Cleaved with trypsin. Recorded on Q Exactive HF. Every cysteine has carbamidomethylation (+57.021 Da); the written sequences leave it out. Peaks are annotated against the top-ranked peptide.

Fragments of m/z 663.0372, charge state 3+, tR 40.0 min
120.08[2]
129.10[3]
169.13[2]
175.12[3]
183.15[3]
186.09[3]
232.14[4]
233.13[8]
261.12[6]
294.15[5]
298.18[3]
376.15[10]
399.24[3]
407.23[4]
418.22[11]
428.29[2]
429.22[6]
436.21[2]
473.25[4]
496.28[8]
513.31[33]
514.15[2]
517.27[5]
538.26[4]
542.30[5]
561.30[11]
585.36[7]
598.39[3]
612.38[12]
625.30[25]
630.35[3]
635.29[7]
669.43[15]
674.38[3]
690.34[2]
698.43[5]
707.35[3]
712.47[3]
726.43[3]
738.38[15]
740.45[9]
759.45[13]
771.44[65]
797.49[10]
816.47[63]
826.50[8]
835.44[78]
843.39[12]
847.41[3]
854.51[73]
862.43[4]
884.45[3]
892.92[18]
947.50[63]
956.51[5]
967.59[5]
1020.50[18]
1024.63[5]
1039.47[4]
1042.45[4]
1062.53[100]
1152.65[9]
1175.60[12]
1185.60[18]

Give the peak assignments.
129.10: y(1)-H2O+
186.09: internal-AGG
261.12: y(4)-NH3++
294.15: y(2)+
298.18: internal-PLS
407.23: y(3)+
418.22: y(7)++
428.29: b(4)+
429.22: internal-PLSM
473.25: y(8)-H2O++
538.26: y(4)+
542.30: internal-PLSML
561.30: y(5)-CH4SO+
598.39: b(6)+
625.30: y(5)+
669.43: b(7)+
674.38: y(6)-CH4SO+
738.38: y(6)+
771.44: y(7)-CH4SO+
797.49: b(9)+
835.44: y(7)+
854.51: b(10)+
967.59: b(11)+
1020.50: y(9)+

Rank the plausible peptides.
KVTVLGAAGGIGQPLSMLM(+15.99)K
How sure: confident
Competing matches: none in contention